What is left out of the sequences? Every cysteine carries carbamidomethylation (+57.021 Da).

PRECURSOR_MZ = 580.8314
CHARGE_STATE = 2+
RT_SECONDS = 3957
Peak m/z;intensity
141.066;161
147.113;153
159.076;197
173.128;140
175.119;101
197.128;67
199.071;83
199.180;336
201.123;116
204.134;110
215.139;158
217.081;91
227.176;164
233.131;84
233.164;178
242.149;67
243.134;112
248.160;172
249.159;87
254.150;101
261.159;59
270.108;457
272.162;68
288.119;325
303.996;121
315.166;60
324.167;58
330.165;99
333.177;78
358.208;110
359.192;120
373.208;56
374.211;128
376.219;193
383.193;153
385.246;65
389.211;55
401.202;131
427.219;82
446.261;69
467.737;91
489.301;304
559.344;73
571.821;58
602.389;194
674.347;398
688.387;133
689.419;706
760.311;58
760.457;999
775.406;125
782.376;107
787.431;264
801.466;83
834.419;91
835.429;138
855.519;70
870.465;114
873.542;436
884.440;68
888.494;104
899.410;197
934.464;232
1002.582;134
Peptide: ASELASLIQTK
Certainty: 99%
Next best: n/a
Formula: C50H89N13O18; Calculated monoisotopic mass: 1159.6449 Da; Intensity explained: 62%; Bonds covered: 9 of 10; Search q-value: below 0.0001; Protein: Supervillin (SVIL, O46385); Location: 1476-1486; Neutral mass: 1159.648 Da
Peak annotations: 141.066 [b2-18], 147.113 [y1], 159.076 [b2], 173.128 [int. SL-28], 199.071 [int. SE-18], 199.180 [int. LI-28], 201.123 [int. SL], 215.139 [int. EL-28], 217.081 [int. SE], 227.176 [int. LI], 242.149 [int. IQ], 243.134 [int. EL], 248.160 [y2], 270.108 [b3-18], 288.119 [b3], 330.165 [int. SEL], 358.208 [y3-18], 359.192 [y3-17], 373.208 [a4], 376.219 [y3], 383.193 [b4-18], 401.202 [b4], 489.301 [y4], 571.821 [prec-18^2], 602.389 [y5], 689.419 [y6], 760.457 [y7], 873.542 [y8], 1002.582 [y9]
Apparently also in the isolation window: LGTLPPAFSTR (2+), giving 175.119 [y1], 272.162 [b3], 385.246 [b4], 775.406 [y7], 888.494 [y8]

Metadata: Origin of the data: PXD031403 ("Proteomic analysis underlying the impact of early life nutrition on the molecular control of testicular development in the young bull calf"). Sample origin: Bos taurus. Sample conditions: material: testes parenchyma. Digested with trypsin. Spectra were recorded on Q Exactive using HCD fragmentation.